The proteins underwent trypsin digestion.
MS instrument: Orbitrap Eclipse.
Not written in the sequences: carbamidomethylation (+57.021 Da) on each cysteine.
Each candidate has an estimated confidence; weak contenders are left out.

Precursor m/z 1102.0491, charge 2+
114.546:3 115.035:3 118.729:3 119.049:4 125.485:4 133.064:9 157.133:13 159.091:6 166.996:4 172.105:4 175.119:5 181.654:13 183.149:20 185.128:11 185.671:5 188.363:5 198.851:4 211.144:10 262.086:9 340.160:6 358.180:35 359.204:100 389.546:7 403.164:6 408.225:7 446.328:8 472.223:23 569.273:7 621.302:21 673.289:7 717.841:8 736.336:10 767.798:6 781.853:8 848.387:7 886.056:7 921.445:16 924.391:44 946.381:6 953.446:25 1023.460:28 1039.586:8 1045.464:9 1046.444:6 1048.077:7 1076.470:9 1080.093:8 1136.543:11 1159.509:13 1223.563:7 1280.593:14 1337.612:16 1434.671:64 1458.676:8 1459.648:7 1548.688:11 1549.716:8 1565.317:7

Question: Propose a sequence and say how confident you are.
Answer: ALLPIM(ox)NPGGSIVGMDFDPSR
Confidence in the match: 0.99

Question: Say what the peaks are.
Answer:
  359.20 y3
  1434.67 y14
  924.39 y8
  358.18 internal-PIM(ox)
  1023.46 y9
  953.45 y18(2+)
  472.22 internal-PIM(ox)N
  621.30 y5
  183.15 internal-LP-CO
  1337.61 y13
  921.45 y18-CH4SO(2+)
  1280.59 y12
  157.13 a2
  1136.54 y10
  185.13 b2
  211.14 internal-LP
  736.34 y6
  262.09 internal-M(ox)N
  717.84 y14(2+)
  1223.56 y11
  848.39 y16(2+)
  569.27 internal-PIM(ox)NP
  403.16 internal-VGMD
  175.12 y1

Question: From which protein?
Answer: Enoyl-[acyl-carrier-protein] reductase [NADH] (inhA, P9WGR1), residues 133 to 153.

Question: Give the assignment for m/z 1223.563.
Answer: m/z 1223.563: y11, the last 11 residues (SIVGMDFDPSR), charge 1+.